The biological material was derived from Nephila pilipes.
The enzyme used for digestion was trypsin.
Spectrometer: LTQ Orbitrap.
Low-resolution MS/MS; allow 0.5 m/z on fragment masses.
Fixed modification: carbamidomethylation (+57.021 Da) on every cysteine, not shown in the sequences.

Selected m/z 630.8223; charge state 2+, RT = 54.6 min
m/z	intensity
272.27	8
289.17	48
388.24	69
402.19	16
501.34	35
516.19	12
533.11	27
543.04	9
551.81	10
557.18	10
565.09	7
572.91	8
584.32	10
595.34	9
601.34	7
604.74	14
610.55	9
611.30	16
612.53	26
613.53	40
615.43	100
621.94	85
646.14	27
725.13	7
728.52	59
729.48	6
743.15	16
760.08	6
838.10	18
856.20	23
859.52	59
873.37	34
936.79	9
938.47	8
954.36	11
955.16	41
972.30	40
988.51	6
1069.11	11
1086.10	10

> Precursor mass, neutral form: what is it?
1259.630 Da, from (m/z − 1.00728) × 2.

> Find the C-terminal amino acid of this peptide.
R (arginine).

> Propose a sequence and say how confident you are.
ASNEMLNLVNR (99%)

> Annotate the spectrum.
y2-NH3 272.27, y2 289.17, y3 388.24, b4 402.19, y4 501.34, b5-NH3 516.19, b5 533.11, y9-H2O++ 543.04, y9++ 551.81, y10++ 595.34, y5 615.43, parent-H2O++ 621.94, b6 646.14, y6 728.52, y6 isotope 729.48, y7 859.52, b8 873.37, b9-H2O 954.36, b9 972.30, y8 988.51

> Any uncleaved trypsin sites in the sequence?
Zero missed sites.

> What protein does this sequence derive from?
Major ampullate spidroin 3B variant 1 (MaSp3B1, A0A8X6QY90), residues 551 to 561.